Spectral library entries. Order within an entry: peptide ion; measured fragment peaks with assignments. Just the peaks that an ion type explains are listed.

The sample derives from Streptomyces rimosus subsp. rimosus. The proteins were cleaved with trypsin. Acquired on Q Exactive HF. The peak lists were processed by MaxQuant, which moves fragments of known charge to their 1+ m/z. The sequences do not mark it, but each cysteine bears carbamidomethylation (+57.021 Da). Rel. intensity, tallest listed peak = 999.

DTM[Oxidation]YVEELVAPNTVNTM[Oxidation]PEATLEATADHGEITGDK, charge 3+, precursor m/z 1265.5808
295.1409	76	internal PNT-H2O
313.1509	95	internal PNT
346.1083	122	b3-H2O
364.1176	235	b3
384.1877	189	internal APNT
420.2097	105	y4
527.1834	314	b4
626.2446	224	b5
719.3602	192	y7
755.2963	75	b6
856.4227	294	y8
884.3276	174	b7
885.3427	76	b7 isotope
971.4509	128	y9
979.4091	75	b8-H2O
997.4250	167	b8
1096.4930	197	b9
1143.5299	110	y11
1214.5758	161	y12
1282.6156	182	y25-CH4SO²⁺
1314.6211	366	y25²⁺
1341.6389	118	y26-NH3²⁺
1343.6180	86	y13
1344.6398	134	y13 isotope
1557.7338	90	y15
1854.8660	999	y18
2610.2063	231	y25-H2O
2628.2141	824	y25
2635.2380	350	b24-NH3
2699.2559	421	y26
Conf.: confident